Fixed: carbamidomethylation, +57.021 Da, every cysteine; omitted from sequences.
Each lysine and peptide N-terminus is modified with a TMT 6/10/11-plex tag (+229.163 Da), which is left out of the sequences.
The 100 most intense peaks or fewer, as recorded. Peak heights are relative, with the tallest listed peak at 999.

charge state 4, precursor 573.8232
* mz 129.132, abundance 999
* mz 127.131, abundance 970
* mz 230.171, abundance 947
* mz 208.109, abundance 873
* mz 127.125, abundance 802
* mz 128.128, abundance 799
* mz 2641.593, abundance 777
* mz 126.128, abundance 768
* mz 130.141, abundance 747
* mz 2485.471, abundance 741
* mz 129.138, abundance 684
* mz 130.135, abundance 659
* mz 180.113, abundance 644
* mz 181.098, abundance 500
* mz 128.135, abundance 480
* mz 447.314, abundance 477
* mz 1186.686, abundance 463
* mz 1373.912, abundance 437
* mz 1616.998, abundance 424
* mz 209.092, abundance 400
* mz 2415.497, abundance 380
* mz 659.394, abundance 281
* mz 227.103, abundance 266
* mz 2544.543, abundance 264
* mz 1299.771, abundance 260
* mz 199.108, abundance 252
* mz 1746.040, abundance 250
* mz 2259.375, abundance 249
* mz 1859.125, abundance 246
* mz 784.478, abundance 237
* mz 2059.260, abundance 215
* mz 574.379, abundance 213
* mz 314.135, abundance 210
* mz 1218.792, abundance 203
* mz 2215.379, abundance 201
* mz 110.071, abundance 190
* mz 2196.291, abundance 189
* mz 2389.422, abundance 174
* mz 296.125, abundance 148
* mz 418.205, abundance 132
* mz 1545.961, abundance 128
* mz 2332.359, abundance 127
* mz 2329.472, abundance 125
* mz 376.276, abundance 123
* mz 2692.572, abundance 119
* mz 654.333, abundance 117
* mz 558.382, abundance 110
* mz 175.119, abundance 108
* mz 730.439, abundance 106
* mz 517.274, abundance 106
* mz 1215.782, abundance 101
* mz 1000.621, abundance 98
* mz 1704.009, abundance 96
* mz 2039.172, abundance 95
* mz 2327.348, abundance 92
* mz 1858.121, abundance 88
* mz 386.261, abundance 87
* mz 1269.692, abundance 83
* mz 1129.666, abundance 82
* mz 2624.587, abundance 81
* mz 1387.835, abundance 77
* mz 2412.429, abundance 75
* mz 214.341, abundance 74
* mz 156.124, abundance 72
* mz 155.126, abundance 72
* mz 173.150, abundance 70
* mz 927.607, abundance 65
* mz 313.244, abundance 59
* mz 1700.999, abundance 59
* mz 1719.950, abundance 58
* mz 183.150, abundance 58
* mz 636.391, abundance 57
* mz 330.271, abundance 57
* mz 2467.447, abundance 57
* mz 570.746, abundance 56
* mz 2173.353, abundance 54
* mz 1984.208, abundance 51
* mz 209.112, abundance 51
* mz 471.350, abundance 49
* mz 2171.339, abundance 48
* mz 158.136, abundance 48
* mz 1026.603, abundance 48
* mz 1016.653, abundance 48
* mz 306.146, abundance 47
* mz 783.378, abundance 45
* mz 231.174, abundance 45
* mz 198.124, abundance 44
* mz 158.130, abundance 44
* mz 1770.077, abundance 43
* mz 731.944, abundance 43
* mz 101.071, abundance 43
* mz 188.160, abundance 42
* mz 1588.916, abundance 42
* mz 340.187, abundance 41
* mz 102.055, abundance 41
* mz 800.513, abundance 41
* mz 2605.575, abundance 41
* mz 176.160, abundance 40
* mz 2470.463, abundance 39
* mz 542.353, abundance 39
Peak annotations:
  101.071 Imm-Q
  102.055 Imm-E
  110.071 Imm-H
  126.128 reporter
  127.125 reporter
  127.131 reporter
  128.128 reporter
  128.135 reporter
  129.132 reporter
  129.138 reporter
  130.135 reporter
  130.141 reporter
  175.119 y(1)
  230.171 intact tag
  231.174 intact tag M+1
  418.205 y(4)
  517.274 y(5)
  654.333 y(6)
  783.378 y(7)
  1000.621 b(5)
  1129.666 b(6)
  1186.686 b(7)
  1299.771 b(8)
What it could be:
* KTPSQEGLPLEHVAGDR	90%
Elemental formula: C94[13C]8H168N26[15N]2O31; Calculated monoisotopic mass: 2291.2639 Da; Precursor mass error: -0.1 ppm; Source protein: tRNA (uracil-5-)-methyltransferase homolog A (TRMT2A, Q8IZ69); Protein positions: 375-391; Order not shown by the fragments: K1-Q5, P9-L10, A14-D16

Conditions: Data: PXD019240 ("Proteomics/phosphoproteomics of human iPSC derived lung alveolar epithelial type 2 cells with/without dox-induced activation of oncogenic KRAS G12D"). This sample is of Homo sapiens origin. Experimental condition: strain: iPSC line with NKX2-1 GFP and SFTPC tdTomato reporters; material: iPSC-derived alveolar epithelial type 2 cells; genotype: doxycycline-inducible KRAS G12D in AAVS1; extract: whole proteome; tmt mix: doxycycline vs vehicle. Peptides were generated by digestion with trypsin. Instrument | Q Exactive HF-X. These are deconvoluted peaks, so an ion of higher charge, the precursor included, can appear at its 1+ m/z.